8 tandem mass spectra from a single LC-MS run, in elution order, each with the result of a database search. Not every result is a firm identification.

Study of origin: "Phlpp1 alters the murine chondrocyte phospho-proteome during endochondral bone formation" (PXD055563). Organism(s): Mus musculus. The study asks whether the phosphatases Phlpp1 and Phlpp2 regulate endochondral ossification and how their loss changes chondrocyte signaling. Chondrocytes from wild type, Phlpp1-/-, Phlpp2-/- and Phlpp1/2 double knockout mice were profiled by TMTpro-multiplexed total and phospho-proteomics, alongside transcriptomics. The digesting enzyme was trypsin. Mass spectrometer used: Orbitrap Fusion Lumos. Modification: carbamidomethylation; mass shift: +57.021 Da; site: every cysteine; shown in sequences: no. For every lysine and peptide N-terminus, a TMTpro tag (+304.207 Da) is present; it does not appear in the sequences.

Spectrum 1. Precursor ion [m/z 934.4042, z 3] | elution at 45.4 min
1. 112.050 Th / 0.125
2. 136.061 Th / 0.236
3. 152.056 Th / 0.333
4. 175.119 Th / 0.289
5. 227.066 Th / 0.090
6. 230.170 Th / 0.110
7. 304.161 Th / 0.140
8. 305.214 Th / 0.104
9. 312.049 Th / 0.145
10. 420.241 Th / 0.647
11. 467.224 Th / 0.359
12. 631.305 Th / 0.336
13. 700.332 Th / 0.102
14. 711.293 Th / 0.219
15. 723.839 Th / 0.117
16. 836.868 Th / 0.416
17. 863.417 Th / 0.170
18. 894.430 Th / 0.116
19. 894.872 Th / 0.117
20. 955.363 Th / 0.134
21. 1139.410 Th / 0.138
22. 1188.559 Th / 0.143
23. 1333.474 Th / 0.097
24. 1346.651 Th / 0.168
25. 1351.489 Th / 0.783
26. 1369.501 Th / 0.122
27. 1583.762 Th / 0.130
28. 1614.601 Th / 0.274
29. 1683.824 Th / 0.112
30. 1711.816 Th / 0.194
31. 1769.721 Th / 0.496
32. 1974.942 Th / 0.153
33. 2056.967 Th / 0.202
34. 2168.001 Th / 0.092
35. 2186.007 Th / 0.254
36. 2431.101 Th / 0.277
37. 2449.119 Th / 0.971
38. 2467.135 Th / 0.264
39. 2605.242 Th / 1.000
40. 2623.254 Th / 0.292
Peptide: DEPS[Phospho]QEAERAPSQPPS[Phospho]PTEER 0.65; else DEPSQEAERAPS[Phospho]QPPS[Phospho]PTEER 0.25
Taxon: Mus musculus
Precursor neutral mass: 2800.191 Da
Assignments under the best match:
1. 112.050 Th / 0.125 <?>
2. 136.061 Th / 0.236 <?>
3. 152.056 Th / 0.333 <?>
4. 175.119 Th / 0.289 <y(1)>
5. 227.066 Th / 0.090 <?>
6. 230.170 Th / 0.110 <?>
7. 304.161 Th / 0.140 <y(2)>
8. 305.214 Th / 0.104 <cleaved tag>
9. 312.049 Th / 0.145 <?>
10. 420.241 Th / 0.647 <b(1)>
11. 467.224 Th / 0.359 <?>
12. 631.305 Th / 0.336 <y(5)>
13. 700.332 Th / 0.102 <y(6)-H3PO4>
14. 711.293 Th / 0.219 <?>
15. 723.839 Th / 0.117 <?>
16. 836.868 Th / 0.416 <?>
17. 863.417 Th / 0.170 <?>
18. 894.430 Th / 0.116 <y(8)-H3PO4>
19. 894.872 Th / 0.117 <?>
20. 955.363 Th / 0.134 <?>
21. 1139.410 Th / 0.138 <?>
22. 1188.559 Th / 0.143 <?>
23. 1333.474 Th / 0.097 <?>
24. 1346.651 Th / 0.168 <?>
25. 1351.489 Th / 0.783 <?>
26. 1369.501 Th / 0.122 <?>
27. 1583.762 Th / 0.130 <b(12)-H3PO4>
28. 1614.601 Th / 0.274 <?>
29. 1683.824 Th / 0.112 <?>
30. 1711.816 Th / 0.194 <b(13)-H3PO4>
31. 1769.721 Th / 0.496 <?>
32. 1974.942 Th / 0.153 <?>
33. 2056.967 Th / 0.202 <?>
34. 2168.001 Th / 0.092 <?>
35. 2186.007 Th / 0.254 <?>
36. 2431.101 Th / 0.277 <?>
37. 2449.119 Th / 0.971 <?>
38. 2467.135 Th / 0.264 <?>
39. 2605.242 Th / 1.000 <?>
40. 2623.254 Th / 0.292 <?>

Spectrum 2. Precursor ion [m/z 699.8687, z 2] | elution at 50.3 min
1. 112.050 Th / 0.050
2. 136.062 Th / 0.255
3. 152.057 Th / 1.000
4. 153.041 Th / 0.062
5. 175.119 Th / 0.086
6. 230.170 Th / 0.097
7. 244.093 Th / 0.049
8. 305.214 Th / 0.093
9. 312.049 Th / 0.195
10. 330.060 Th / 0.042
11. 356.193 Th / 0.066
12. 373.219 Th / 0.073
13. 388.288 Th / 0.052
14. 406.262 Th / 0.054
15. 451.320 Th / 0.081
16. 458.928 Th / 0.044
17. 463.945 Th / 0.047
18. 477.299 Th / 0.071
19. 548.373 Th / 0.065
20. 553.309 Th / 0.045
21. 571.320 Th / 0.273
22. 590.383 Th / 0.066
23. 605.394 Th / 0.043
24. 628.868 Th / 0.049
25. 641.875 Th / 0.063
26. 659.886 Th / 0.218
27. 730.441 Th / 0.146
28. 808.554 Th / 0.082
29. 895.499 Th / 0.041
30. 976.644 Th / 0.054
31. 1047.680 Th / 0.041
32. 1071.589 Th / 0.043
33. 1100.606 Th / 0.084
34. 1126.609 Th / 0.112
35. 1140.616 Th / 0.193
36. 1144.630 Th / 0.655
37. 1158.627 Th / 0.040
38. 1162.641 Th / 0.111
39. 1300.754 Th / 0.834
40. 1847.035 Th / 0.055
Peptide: TALAS[Phospho]PTPTR 0.99
Modified residues: phosphorylation on S5
Molecular formula: C51[13C]7H101N14[15N]2O21P
Taxon: Mus musculus
Precursor neutral mass: 1397.723 Da
Assignments:
1. 112.050 Th / 0.050 <?>
2. 136.062 Th / 0.255 <?>
3. 152.057 Th / 1.000 <?>
4. 153.041 Th / 0.062 <?>
5. 175.119 Th / 0.086 <y(1)>
6. 230.170 Th / 0.097 <?>
7. 244.093 Th / 0.049 <?>
8. 305.214 Th / 0.093 <cleaved tag>
9. 312.049 Th / 0.195 <?>
10. 330.060 Th / 0.042 <?>
11. 356.193 Th / 0.066 <y(3)-NH3>
12. 373.219 Th / 0.073 <y(3)>
13. 388.288 Th / 0.052 <?>
14. 406.262 Th / 0.054 <b(1)>
15. 451.320 Th / 0.081 <?>
16. 458.928 Th / 0.044 <?>
17. 463.945 Th / 0.047 <?>
18. 477.299 Th / 0.071 <b(2)>
19. 548.373 Th / 0.065 <?>
20. 553.309 Th / 0.045 <y(5)-H2O>
21. 571.320 Th / 0.273 <y(5)>
22. 590.383 Th / 0.066 <b(3)>
23. 605.394 Th / 0.043 <?>
24. 628.868 Th / 0.049 <?>
25. 641.875 Th / 0.063 <?>
26. 659.886 Th / 0.218 <?>
27. 730.441 Th / 0.146 <b(5)-H3PO4>
28. 808.554 Th / 0.082 <?>
29. 895.499 Th / 0.041 <y(9)-H3PO4>
30. 976.644 Th / 0.054 <?>
31. 1047.680 Th / 0.041 <?>
32. 1071.589 Th / 0.043 <?>
33. 1100.606 Th / 0.084 <?>
34. 1126.609 Th / 0.112 <?>
35. 1140.616 Th / 0.193 <?>
36. 1144.630 Th / 0.655 <?>
37. 1158.627 Th / 0.040 <?>
38. 1162.641 Th / 0.111 <?>
39. 1300.754 Th / 0.834 <?>
40. 1847.035 Th / 0.055 <?>

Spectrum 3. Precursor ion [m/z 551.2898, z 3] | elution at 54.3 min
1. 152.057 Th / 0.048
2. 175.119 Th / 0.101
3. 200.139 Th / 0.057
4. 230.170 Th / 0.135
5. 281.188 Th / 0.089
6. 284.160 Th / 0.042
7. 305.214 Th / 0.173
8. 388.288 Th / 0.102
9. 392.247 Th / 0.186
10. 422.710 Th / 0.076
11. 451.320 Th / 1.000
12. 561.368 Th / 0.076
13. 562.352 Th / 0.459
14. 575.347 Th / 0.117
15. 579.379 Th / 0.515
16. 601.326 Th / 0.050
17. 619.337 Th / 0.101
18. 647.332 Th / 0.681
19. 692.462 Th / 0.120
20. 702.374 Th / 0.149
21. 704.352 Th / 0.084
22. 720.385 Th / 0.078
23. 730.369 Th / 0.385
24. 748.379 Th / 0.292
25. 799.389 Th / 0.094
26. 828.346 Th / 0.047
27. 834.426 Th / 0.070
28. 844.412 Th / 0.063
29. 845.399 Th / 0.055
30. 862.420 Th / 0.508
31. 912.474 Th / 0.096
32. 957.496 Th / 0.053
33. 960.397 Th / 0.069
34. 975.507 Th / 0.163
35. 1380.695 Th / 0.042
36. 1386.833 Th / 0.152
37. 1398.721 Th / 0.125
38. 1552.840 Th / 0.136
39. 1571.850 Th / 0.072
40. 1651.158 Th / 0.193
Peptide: SAS[Phospho]DTNLQK 0.98
Modified residues: phosphorylation on S3
Molecular formula: C54[13C]14H117N14[15N]4O26P
Taxon: Mus musculus
Precursor neutral mass: 1650.848 Da
Assignments:
1. 152.057 Th / 0.048 <?>
2. 175.119 Th / 0.101 <?>
3. 200.139 Th / 0.057 <?>
4. 230.170 Th / 0.135 <?>
5. 281.188 Th / 0.089 <?>
6. 284.160 Th / 0.042 <?>
7. 305.214 Th / 0.173 <cleaved tag>
8. 388.288 Th / 0.102 <?>
9. 392.247 Th / 0.186 <b(1)>
10. 422.710 Th / 0.076 <?>
11. 451.320 Th / 1.000 <y(1)>
12. 561.368 Th / 0.076 <y(2)-H2O>
13. 562.352 Th / 0.459 <y(2)-NH3>
14. 575.347 Th / 0.117 <?>
15. 579.379 Th / 0.515 <y(2)>
16. 601.326 Th / 0.050 <?>
17. 619.337 Th / 0.101 <?>
18. 647.332 Th / 0.681 <b(4)-H3PO4>
19. 692.462 Th / 0.120 <y(3)>
20. 702.374 Th / 0.149 <?>
21. 704.352 Th / 0.084 <?>
22. 720.385 Th / 0.078 <?>
23. 730.369 Th / 0.385 <?>
24. 748.379 Th / 0.292 <b(5)-H3PO4>
25. 799.389 Th / 0.094 <?>
26. 828.346 Th / 0.047 <b(5)-H2O>
27. 834.426 Th / 0.070 <?>
28. 844.412 Th / 0.063 <?>
29. 845.399 Th / 0.055 <?>
30. 862.420 Th / 0.508 <b(6)-H3PO4>
31. 912.474 Th / 0.096 <?>
32. 957.496 Th / 0.053 <?>
33. 960.397 Th / 0.069 <b(6)>
34. 975.507 Th / 0.163 <b(7)-H3PO4>
35. 1380.695 Th / 0.042 <?>
36. 1386.833 Th / 0.152 <?>
37. 1398.721 Th / 0.125 <?>
38. 1552.840 Th / 0.136 <?>
39. 1571.850 Th / 0.072 <?>
40. 1651.158 Th / 0.193 <?>

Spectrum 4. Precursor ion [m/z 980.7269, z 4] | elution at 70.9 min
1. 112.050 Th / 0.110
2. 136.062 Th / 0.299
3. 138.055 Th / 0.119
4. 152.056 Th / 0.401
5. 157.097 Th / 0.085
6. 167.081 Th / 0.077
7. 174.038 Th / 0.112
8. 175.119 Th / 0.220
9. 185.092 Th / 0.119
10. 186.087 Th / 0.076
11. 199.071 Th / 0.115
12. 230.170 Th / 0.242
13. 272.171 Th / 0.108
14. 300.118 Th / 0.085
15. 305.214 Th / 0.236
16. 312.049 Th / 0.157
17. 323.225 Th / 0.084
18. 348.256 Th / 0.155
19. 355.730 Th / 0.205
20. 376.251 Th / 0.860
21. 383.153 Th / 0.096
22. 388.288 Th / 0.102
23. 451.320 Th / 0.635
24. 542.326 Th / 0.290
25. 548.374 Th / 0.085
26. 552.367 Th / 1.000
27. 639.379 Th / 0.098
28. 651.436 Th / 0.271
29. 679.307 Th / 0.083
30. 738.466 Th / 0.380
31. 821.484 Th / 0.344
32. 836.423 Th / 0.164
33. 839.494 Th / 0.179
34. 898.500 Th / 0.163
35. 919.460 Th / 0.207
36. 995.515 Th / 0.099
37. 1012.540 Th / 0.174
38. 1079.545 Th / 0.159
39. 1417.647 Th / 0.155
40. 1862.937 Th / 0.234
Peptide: APS[Phospho]PVTAAGQSQGPGPSSSTTVSPSDTANCSVTK 0.90
Modified residues: phosphorylation on S3
Molecular formula: C147[13C]14H266N41[15N]4O63PS
Taxon: Mus musculus
Precursor neutral mass: 3918.878 Da
Assignments:
1. 112.050 Th / 0.110 <?>
2. 136.062 Th / 0.299 <?>
3. 138.055 Th / 0.119 <?>
4. 152.056 Th / 0.401 <?>
5. 157.097 Th / 0.085 <int. PS-CO>
6. 167.081 Th / 0.077 <int. PS-H2O>
7. 174.038 Th / 0.112 <?>
8. 175.119 Th / 0.220 <?>
9. 185.092 Th / 0.119 <int. PS>
10. 186.087 Th / 0.076 <int. GQ>
11. 199.071 Th / 0.115 <?>
12. 230.170 Th / 0.242 <?>
13. 272.171 Th / 0.108 <?>
14. 300.118 Th / 0.085 <int. PSD>
15. 305.214 Th / 0.236 <cleaved tag>
16. 312.049 Th / 0.157 <?>
17. 323.225 Th / 0.084 <?>
18. 348.256 Th / 0.155 <a(1)>
19. 355.730 Th / 0.205 <?>
20. 376.251 Th / 0.860 <b(1)>
21. 383.153 Th / 0.096 <?>
22. 388.288 Th / 0.102 <?>
23. 451.320 Th / 0.635 <y(1)>
24. 542.326 Th / 0.290 <b(3)-H3PO4>
25. 548.374 Th / 0.085 <?>
26. 552.367 Th / 1.000 <y(2)>
27. 639.379 Th / 0.098 <b(4)-H3PO4>
28. 651.436 Th / 0.271 <y(3)>
29. 679.307 Th / 0.083 <?>
30. 738.466 Th / 0.380 <y(4)>
31. 821.484 Th / 0.344 <?>
32. 836.423 Th / 0.164 <b(5)>
33. 839.494 Th / 0.179 <b(6)-H3PO4>
34. 898.500 Th / 0.163 <y(5)>
35. 919.460 Th / 0.207 <b(6)-H2O>
36. 995.515 Th / 0.099 <y(6)-NH3>
37. 1012.540 Th / 0.174 <y(6)>
38. 1079.545 Th / 0.159 <b(8)>
39. 1417.647 Th / 0.155 <?>
40. 1862.937 Th / 0.234 <?>

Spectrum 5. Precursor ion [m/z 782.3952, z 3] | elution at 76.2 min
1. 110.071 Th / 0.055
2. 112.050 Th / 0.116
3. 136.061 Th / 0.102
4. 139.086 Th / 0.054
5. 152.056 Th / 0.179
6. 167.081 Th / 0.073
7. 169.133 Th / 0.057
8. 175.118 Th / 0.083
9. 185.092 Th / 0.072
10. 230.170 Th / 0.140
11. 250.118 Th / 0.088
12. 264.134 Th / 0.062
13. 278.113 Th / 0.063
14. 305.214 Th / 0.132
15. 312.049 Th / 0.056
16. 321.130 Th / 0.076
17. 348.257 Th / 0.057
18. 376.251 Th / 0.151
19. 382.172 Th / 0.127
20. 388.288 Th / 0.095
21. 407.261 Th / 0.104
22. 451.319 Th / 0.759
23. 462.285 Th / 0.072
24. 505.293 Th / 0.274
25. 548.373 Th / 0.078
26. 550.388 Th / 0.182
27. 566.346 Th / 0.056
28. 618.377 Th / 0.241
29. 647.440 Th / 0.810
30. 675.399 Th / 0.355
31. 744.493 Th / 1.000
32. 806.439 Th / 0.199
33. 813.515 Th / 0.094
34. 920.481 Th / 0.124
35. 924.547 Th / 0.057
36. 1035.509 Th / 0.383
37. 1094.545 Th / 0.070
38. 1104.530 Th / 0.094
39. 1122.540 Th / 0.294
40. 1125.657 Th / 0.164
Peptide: AELGMNDSPSQS[Phospho]PPVK 0.98
Modified residues: phosphorylation on S12
Molecular formula: C85[13C]14H164N21[15N]4O35PS
Precursor neutral mass: 2344.164 Da
Assignments:
1. 110.071 Th / 0.055 <?>
2. 112.050 Th / 0.116 <?>
3. 136.061 Th / 0.102 <?>
4. 139.086 Th / 0.054 <?>
5. 152.056 Th / 0.179 <?>
6. 167.081 Th / 0.073 <int. SP-H2O>
7. 169.133 Th / 0.057 <?>
8. 175.118 Th / 0.083 <?>
9. 185.092 Th / 0.072 <int. SP>
10. 230.170 Th / 0.140 <?>
11. 250.118 Th / 0.088 <?>
12. 264.134 Th / 0.062 <?>
13. 278.113 Th / 0.063 <?>
14. 305.214 Th / 0.132 <cleaved tag>
15. 312.049 Th / 0.056 <?>
16. 321.130 Th / 0.076 <?>
17. 348.257 Th / 0.057 <a(1)>
18. 376.251 Th / 0.151 <b(1)>
19. 382.172 Th / 0.127 <?>
20. 388.288 Th / 0.095 <?>
21. 407.261 Th / 0.104 <y(5)-H3PO4++>
22. 451.319 Th / 0.759 <y(1)>
23. 462.285 Th / 0.072 <?>
24. 505.293 Th / 0.274 <b(2)>
25. 548.373 Th / 0.078 <?>
26. 550.388 Th / 0.182 <y(2)>
27. 566.346 Th / 0.056 <?>
28. 618.377 Th / 0.241 <b(3)>
29. 647.440 Th / 0.810 <y(3)>
30. 675.399 Th / 0.355 <b(4)>
31. 744.493 Th / 1.000 <y(4)>
32. 806.439 Th / 0.199 <b(5)>
33. 813.515 Th / 0.094 <y(5)-H3PO4>
34. 920.481 Th / 0.124 <b(6)>
35. 924.547 Th / 0.057 <?>
36. 1035.509 Th / 0.383 <b(7)>
37. 1094.545 Th / 0.070 <a(8)>
38. 1104.530 Th / 0.094 <b(8)-H2O>
39. 1122.540 Th / 0.294 <b(8)>
40. 1125.657 Th / 0.164 <y(8)-H3PO4>

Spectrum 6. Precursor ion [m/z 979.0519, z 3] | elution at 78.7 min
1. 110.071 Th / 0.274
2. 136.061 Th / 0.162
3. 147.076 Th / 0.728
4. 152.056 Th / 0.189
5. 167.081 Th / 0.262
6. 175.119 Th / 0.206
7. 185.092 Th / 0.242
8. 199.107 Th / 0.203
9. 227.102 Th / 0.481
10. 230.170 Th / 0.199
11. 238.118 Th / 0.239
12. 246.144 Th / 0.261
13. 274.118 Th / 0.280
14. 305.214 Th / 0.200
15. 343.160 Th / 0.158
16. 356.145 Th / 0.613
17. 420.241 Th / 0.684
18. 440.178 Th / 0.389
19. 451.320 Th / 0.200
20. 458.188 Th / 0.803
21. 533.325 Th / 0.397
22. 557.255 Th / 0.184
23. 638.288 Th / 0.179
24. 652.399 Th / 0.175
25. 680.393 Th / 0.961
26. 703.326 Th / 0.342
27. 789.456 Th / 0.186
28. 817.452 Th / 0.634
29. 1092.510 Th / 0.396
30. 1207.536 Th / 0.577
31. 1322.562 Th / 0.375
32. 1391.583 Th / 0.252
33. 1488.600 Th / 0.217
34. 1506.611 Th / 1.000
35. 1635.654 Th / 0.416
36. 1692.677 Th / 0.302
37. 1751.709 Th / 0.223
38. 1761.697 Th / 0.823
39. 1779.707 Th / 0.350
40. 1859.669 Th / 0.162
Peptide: DIFHCDDDSDEGS[Phospho]PEEPSASDVQ 0.60; else DIFHCDDDS[Phospho]DEGSPEEPSASDVQ 0.35
Taxon: Mus musculus
Precursor neutral mass: 2934.134 Da
Assignments under the best match:
1. 110.071 Th / 0.274 <immonium H>
2. 136.061 Th / 0.162 <?>
3. 147.076 Th / 0.728 <y(1)>
4. 152.056 Th / 0.189 <?>
5. 167.081 Th / 0.262 <int. PS-H2O>
6. 175.119 Th / 0.206 <?>
7. 185.092 Th / 0.242 <int. PS>
8. 199.107 Th / 0.203 <int. PE-CO>
9. 227.102 Th / 0.481 <int. PE>
10. 230.170 Th / 0.199 <?>
11. 238.118 Th / 0.239 <?>
12. 246.144 Th / 0.261 <y(2)>
13. 274.118 Th / 0.280 <?>
14. 305.214 Th / 0.200 <cleaved tag>
15. 343.160 Th / 0.158 <y(3)-H2O>
16. 356.145 Th / 0.613 <int. PEE>
17. 420.241 Th / 0.684 <b(1)>
18. 440.178 Th / 0.389 <?>
19. 451.320 Th / 0.200 <?>
20. 458.188 Th / 0.803 <int. PSASD>
21. 533.325 Th / 0.397 <b(2)>
22. 557.255 Th / 0.184 <int. PSASDV>
23. 638.288 Th / 0.179 <?>
24. 652.399 Th / 0.175 <a(3)>
25. 680.393 Th / 0.961 <b(3)>
26. 703.326 Th / 0.342 <y(7)>
27. 789.456 Th / 0.186 <a(4)>
28. 817.452 Th / 0.634 <b(4)>
29. 1092.510 Th / 0.396 <b(6)>
30. 1207.536 Th / 0.577 <b(7)>
31. 1322.562 Th / 0.375 <b(8)>
32. 1391.583 Th / 0.252 <b(9)-H2O>
33. 1488.600 Th / 0.217 <?>
34. 1506.611 Th / 1.000 <b(10)-H2O>
35. 1635.654 Th / 0.416 <b(11)-H2O>
36. 1692.677 Th / 0.302 <b(12)-H2O>
37. 1751.709 Th / 0.223 <?>
38. 1761.697 Th / 0.823 <?>
39. 1779.707 Th / 0.350 <b(13)-H3PO4>
40. 1859.669 Th / 0.162 <b(13)-H2O>

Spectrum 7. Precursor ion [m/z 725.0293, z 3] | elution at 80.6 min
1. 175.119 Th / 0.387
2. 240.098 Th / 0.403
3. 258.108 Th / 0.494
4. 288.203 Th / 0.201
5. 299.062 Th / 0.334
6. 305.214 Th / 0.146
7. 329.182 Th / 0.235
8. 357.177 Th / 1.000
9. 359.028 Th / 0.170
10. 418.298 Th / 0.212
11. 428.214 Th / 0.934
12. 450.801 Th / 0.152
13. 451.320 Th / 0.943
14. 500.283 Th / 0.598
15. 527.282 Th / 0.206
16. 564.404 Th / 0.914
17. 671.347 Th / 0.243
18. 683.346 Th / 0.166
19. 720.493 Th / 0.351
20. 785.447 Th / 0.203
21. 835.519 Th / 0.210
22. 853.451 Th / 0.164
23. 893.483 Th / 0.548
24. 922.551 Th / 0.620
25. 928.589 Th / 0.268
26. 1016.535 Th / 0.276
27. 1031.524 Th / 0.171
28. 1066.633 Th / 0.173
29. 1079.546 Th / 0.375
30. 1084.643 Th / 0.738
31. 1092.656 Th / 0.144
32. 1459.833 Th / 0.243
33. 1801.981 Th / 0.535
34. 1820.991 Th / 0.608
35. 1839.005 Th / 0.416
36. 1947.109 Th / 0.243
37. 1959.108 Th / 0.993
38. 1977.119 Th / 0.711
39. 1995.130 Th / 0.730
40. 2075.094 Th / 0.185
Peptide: RIPSAVSS[Phospho]PLNS[Phospho]PLDR 0.70; else RIPSAVS[Phospho]SPLNS[Phospho]PLDR 0.20
Taxon: Mus musculus
Precursor neutral mass: 2172.066 Da
Assignments under the best match:
1. 175.119 Th / 0.387 <y(1)>
2. 240.098 Th / 0.403 <?>
3. 258.108 Th / 0.494 <?>
4. 288.203 Th / 0.201 <?>
5. 299.062 Th / 0.334 <?>
6. 305.214 Th / 0.146 <cleaved tag>
7. 329.182 Th / 0.235 <?>
8. 357.177 Th / 1.000 <?>
9. 359.028 Th / 0.170 <?>
10. 418.298 Th / 0.212 <?>
11. 428.214 Th / 0.934 <?>
12. 450.801 Th / 0.152 <?>
13. 451.320 Th / 0.943 <?>
14. 500.283 Th / 0.598 <y(4)>
15. 527.282 Th / 0.206 <?>
16. 564.404 Th / 0.914 <?>
17. 671.347 Th / 0.243 <?>
18. 683.346 Th / 0.166 <y(6)-H3PO4>
19. 720.493 Th / 0.351 <?>
20. 785.447 Th / 0.203 <?>
21. 835.519 Th / 0.210 <?>
22. 853.451 Th / 0.164 <?>
23. 893.483 Th / 0.548 <y(8)-H3PO4>
24. 922.551 Th / 0.620 <?>
25. 928.589 Th / 0.268 <b(6)>
26. 1016.535 Th / 0.276 <?>
27. 1031.524 Th / 0.171 <?>
28. 1066.633 Th / 0.173 <?>
29. 1079.546 Th / 0.375 <?>
30. 1084.643 Th / 0.738 <b(8)-H3PO4>
31. 1092.656 Th / 0.144 <?>
32. 1459.833 Th / 0.243 <?>
33. 1801.981 Th / 0.535 <?>
34. 1820.991 Th / 0.608 <?>
35. 1839.005 Th / 0.416 <?>
36. 1947.109 Th / 0.243 <?>
37. 1959.108 Th / 0.993 <?>
38. 1977.119 Th / 0.711 <?>
39. 1995.130 Th / 0.730 <?>
40. 2075.094 Th / 0.185 <?>

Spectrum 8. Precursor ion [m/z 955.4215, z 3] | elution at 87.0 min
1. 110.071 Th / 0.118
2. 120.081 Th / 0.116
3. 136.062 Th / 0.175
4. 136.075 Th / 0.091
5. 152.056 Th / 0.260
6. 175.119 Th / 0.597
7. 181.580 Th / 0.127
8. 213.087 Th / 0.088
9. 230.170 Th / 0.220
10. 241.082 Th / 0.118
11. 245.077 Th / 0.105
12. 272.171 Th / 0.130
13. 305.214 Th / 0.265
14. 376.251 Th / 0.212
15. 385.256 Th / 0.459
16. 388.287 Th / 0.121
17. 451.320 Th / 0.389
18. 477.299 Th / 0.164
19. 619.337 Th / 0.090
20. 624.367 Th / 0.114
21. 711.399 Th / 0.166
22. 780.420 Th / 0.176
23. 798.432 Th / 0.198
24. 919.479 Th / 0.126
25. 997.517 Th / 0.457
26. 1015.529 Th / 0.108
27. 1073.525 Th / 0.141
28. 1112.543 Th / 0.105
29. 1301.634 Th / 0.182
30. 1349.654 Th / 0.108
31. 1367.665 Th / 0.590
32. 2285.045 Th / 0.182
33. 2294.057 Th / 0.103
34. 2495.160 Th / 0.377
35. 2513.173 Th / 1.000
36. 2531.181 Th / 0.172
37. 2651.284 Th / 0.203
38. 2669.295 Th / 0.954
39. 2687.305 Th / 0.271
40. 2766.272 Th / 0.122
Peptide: ATFSSMSGLDSVS[Phospho]DSGEGRGS[Phospho]PLR 0.50; else ATFSSMSGLDS[Phospho]VSDSGEGRGS[Phospho]PLR 0.30
Precursor neutral mass: 2863.243 Da
Assignments under the best match:
1. 110.071 Th / 0.118 <?>
2. 120.081 Th / 0.116 <immonium F>
3. 136.062 Th / 0.175 <?>
4. 136.075 Th / 0.091 <?>
5. 152.056 Th / 0.260 <?>
6. 175.119 Th / 0.597 <y(1)>
7. 181.580 Th / 0.127 <?>
8. 213.087 Th / 0.088 <?>
9. 230.170 Th / 0.220 <?>
10. 241.082 Th / 0.118 <?>
11. 245.077 Th / 0.105 <?>
12. 272.171 Th / 0.130 <?>
13. 305.214 Th / 0.265 <cleaved tag>
14. 376.251 Th / 0.212 <b(1)>
15. 385.256 Th / 0.459 <y(3)>
16. 388.287 Th / 0.121 <?>
17. 451.320 Th / 0.389 <?>
18. 477.299 Th / 0.164 <b(2)>
19. 619.337 Th / 0.090 <?>
20. 624.367 Th / 0.114 <b(3)>
21. 711.399 Th / 0.166 <b(4)>
22. 780.420 Th / 0.176 <b(5)-H2O>
23. 798.432 Th / 0.198 <b(5)>
24. 919.479 Th / 0.126 <?>
25. 997.517 Th / 0.457 <y(10)-H3PO4>
26. 1015.529 Th / 0.108 <?>
27. 1073.525 Th / 0.141 <b(8)>
28. 1112.543 Th / 0.105 <y(11)-H3PO4>
29. 1301.634 Th / 0.182 <b(10)>
30. 1349.654 Th / 0.108 <?>
31. 1367.665 Th / 0.590 <?>
32. 2285.045 Th / 0.182 <?>
33. 2294.057 Th / 0.103 <?>
34. 2495.160 Th / 0.377 <?>
35. 2513.173 Th / 1.000 <?>
36. 2531.181 Th / 0.172 <?>
37. 2651.284 Th / 0.203 <?>
38. 2669.295 Th / 0.954 <?>
39. 2687.305 Th / 0.271 <?>
40. 2766.272 Th / 0.122 <?>